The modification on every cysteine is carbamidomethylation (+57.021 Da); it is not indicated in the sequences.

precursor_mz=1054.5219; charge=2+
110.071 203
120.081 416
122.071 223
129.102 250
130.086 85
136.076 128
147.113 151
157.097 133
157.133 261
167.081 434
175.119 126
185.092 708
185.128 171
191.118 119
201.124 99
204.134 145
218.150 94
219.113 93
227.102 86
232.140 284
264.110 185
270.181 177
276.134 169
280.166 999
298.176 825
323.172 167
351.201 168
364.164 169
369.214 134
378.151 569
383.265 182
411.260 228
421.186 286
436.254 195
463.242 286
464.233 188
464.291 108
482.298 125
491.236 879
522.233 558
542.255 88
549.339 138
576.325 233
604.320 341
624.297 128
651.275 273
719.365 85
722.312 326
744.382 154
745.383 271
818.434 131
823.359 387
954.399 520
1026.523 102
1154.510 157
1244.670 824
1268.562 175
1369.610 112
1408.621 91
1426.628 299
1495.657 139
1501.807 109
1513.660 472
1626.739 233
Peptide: AIPSILSGTNTVMTAETGCGK (prob. 99%)
Mods: only the fixed ones
Calculated monoisotopic mass: 2107.0289 Da
Share of listed intensity explained: 47%
Cleavages seen: 17 of 20
Neutral mass: 2107.029 Da
Order taken from the database: A1-I2, P3-S4, T11-V12
Assignments: 129.102 = y1-H2O, 130.086 = y1-NH3, 147.113 = y1, 157.133 = a2, 185.128 = b2, 204.134 = y2, 280.166 = int IPS-H2O, 298.176 = int IPS, 351.201 = b4-H2O, 364.164 = y3, 369.214 = b4, 411.260 = int IPSI, 421.186 = y4, 464.291 = b5-H2O, 482.298 = b5, 522.233 = y5, 651.275 = y6, 722.312 = y7, 823.359 = y8, 954.399 = y9, 1154.510 = y11, 1268.562 = y12, 1369.610 = y13, 1408.621 = y14-H2O, 1426.628 = y14, 1495.657 = y15-H2O, 1513.660 = y15, 1626.739 = y16

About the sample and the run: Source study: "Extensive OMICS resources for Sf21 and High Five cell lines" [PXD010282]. The study's record names Spodoptera frugiperda and Trichoplusia ni. Conditions of this sample: strain: Sf21; material: cells; extract: tryptic peptides, high pH reversed-phase prefractionated; method: MaxQuant Andromeda peak list, HCD FTMS. Protease: trypsin. These are deconvoluted peaks, so an ion of higher charge, the precursor included, can appear at its 1+ m/z.